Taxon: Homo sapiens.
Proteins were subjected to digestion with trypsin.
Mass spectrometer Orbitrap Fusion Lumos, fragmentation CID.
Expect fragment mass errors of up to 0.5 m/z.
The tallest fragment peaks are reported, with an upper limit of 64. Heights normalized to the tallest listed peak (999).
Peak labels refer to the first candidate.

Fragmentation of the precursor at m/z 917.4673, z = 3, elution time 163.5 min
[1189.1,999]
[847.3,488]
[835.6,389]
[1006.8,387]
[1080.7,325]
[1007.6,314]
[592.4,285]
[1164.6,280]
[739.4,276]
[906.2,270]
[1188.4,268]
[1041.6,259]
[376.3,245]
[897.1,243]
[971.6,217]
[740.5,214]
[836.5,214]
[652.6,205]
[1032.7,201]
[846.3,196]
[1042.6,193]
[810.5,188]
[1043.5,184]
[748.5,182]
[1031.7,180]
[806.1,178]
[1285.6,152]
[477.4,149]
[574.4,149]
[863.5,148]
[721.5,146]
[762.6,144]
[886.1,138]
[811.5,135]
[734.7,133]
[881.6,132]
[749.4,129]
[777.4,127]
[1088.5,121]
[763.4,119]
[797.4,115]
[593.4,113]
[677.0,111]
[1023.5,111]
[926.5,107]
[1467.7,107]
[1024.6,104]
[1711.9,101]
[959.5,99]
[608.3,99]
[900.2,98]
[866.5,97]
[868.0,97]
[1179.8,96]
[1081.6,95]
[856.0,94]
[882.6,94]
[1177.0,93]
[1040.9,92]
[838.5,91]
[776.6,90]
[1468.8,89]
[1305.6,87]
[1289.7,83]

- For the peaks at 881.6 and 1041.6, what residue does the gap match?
  Between the peaks lies a gap of 160.0, matching cysteine (C) with carbamidomethylation, for which the residue mass is 160.0.

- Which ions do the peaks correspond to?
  [(376.3, "y1"), (477.4, "y2"), (592.4, "y3"), (739.4, "y4"), (810.5, "y5"), (881.6, "y6"), (1041.6, "y7"), (1179.8, "y21++"), (748.5, "b4"), (835.6, "b5"), (1031.7, "b7"), (1088.5, "b8"), (652.6, "b11++"), (762.6, "b13++"), (806.1, "b14++"), (1006.8, "b18++"), (1188.4, "b21++"), (574.4, "y3-H2O"), (721.5, "y4-H2O"), (863.5, "y6-H2O"), (926.5, "b16-H2O++"), (593.4, "y3 isotope"), (836.5, "b5 isotope"), (882.6, "y6 isotope"), (1042.6, "y7 isotope")]

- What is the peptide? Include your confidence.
    [TMT6plex]-YQNLSPVGSGAYGSVC[Carbamidomethyl]AAFDTK[TMT6plex] - very high

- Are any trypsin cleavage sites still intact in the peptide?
  No missed cleavages.

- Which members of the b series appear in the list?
  b4, b5, b7, b8, b11, b13, b14, b18 and b21.

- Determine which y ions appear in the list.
  y1, y2, y3, y4, y5, y6, y7 and y21.

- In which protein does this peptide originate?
  Mitogen-activated protein kinase 14 (MAPK14, Q16539), residues 24 to 45.